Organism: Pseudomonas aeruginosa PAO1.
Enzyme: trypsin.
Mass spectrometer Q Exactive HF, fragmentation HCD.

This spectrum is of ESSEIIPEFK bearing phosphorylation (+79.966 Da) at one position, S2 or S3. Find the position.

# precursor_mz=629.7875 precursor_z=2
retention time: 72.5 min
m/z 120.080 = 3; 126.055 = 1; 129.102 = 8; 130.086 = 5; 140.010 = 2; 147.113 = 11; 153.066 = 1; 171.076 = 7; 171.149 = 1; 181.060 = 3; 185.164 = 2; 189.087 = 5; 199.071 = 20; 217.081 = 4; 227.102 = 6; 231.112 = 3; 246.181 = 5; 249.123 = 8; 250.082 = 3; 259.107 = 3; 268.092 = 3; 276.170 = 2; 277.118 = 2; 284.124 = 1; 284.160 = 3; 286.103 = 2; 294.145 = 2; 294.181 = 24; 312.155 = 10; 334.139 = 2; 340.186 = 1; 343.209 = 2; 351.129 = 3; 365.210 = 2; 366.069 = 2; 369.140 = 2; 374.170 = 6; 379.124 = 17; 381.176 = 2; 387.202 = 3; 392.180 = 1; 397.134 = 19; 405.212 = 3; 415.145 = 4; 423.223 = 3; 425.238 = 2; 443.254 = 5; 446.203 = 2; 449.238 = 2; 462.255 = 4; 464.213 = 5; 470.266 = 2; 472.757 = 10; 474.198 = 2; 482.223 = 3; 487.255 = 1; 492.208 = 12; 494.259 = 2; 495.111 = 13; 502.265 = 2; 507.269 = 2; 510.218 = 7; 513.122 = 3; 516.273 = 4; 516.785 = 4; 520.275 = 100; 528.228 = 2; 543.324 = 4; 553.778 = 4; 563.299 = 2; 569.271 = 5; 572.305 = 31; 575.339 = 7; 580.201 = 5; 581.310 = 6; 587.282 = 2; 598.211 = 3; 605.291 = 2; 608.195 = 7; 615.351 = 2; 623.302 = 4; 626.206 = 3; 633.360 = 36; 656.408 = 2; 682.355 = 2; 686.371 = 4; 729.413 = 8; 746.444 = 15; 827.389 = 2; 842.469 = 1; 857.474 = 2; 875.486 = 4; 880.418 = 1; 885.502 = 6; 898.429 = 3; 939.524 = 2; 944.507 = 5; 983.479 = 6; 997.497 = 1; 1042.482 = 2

It is S3, and not S2, that fits b2 at 217.081 and y8 at 1042.482. The answer is S3, corresponding to ESS(+79.97)EIIPEFK.

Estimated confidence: 0.99
Ion assignments: 147.113 (y1), 294.181 (y2), 423.223 (y3), 520.275 (y4), 633.360 (y5), 746.444 (y6), 875.486 (y7), 1042.482 (y8), 217.081 (b2), 513.122 (b4), 626.206 (b5), 129.102 (y1-H2O), 130.086 (y1-NH3), 276.170 (y2-H2O), 405.212 (y3-H2O), 502.265 (y4-H2O), 615.351 (y5-H2O), 729.413 (y6-NH3), 365.210 (y6-NH3++), 857.474 (y7-H2O), 944.507 (y8-H3PO4), 472.757 (y8-H3PO4++), 516.273 (y9-H3PO4++), 199.071 (b2-H2O), 286.103 (b3-H3PO4), 366.069 (b3-H2O), 415.145 (b4-H3PO4), 495.111 (b4-H2O), 528.228 (b5-H3PO4), 608.195 (b5-H2O), 189.087 (a2), 598.211 (a5), 227.102 (int PE), 249.123 (int EF-CO), 259.107 (int EF-H2O), 277.118 (int EF), 340.186 (int IPE), 374.170 (int PEF), 487.255 (int IPEF), 120.080 (Imm-F)